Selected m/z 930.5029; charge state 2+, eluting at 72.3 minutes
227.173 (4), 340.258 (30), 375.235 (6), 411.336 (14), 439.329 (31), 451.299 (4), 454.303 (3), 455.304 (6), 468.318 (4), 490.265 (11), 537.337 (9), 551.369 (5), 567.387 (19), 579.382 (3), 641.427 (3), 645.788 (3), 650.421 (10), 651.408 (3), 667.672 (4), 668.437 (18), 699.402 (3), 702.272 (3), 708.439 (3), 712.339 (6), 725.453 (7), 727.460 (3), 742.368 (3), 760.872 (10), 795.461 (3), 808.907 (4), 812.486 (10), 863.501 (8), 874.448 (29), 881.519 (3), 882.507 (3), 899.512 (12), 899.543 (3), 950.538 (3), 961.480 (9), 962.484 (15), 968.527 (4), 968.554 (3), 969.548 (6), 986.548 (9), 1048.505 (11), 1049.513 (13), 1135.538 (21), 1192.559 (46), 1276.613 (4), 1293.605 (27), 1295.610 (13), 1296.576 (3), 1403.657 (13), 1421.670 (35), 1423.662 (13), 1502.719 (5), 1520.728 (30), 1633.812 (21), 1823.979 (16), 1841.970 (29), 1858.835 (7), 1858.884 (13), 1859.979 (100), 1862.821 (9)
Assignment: LLLVQTGSSSPC(pam)LDLSR [99%]
PTMs: propionamide on C12 | Calculated mass: 1858.9822 Da | Backbone bonds with an ion: 11 of 16 | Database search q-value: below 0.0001 | Species: Homo sapiens | Stretches of unproven order: P11-L13, L15-R17
Fragment assignments:
227.173 4 b2
340.258 30 b3
375.235 6 y3
411.336 14 unknown
439.329 31 b4
451.299 4 unknown
454.303 3 int(LLVQ)
455.304 6 unknown
468.318 4 unknown
490.265 11 y4
537.337 9 unknown
551.369 5 unknown
567.387 19 b5
579.382 3 unknown
641.427 3 unknown
645.788 3 unknown
650.421 10 b6-H2O
651.408 3 b6-NH3
667.672 4 unknown
668.437 18 b6
699.402 3 unknown
702.272 3 unknown
708.439 3 b7-NH3
712.339 6 unknown
725.453 7 b7
727.460 3 unknown
742.368 3 unknown
760.872 10 y14^2
795.461 3 b8-NH3
808.907 4 y15-NH3^2
812.486 10 b8
863.501 8 unknown
874.448 29 y7
881.519 3 b9-H2O
882.507 3 b9-NH3
899.512 12 b9
899.543 3 unknown
950.538 3 unknown
961.480 9 y8
962.484 15 unknown
968.527 4 unknown
968.554 3 b10-H2O
969.548 6 unknown
986.548 9 b10
1048.505 11 y9
1049.513 13 y9+i
1135.538 21 y10
1192.559 46 y11
1276.613 4 unknown
1293.605 27 y12
1295.610 13 unknown
1296.576 3 unknown
1403.657 13 y13-H2O
1421.670 35 y13
1423.662 13 unknown
1502.719 5 y14-H2O
1520.728 30 y14
1633.812 21 y15
1823.979 16 unknown
1841.970 29 unknown
1858.835 7 unknown
1858.884 13 unknown
1859.979 100 p
1862.821 9 unknown

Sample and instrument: The specimen is from Homo sapiens. Experimental condition: material: cerebral cortex; clinical group: chronic traumatic encephalopathy; extract: sarkosyl-insoluble fraction. Digest: trypsin. For these measurements the instrument was timsTOF Pro.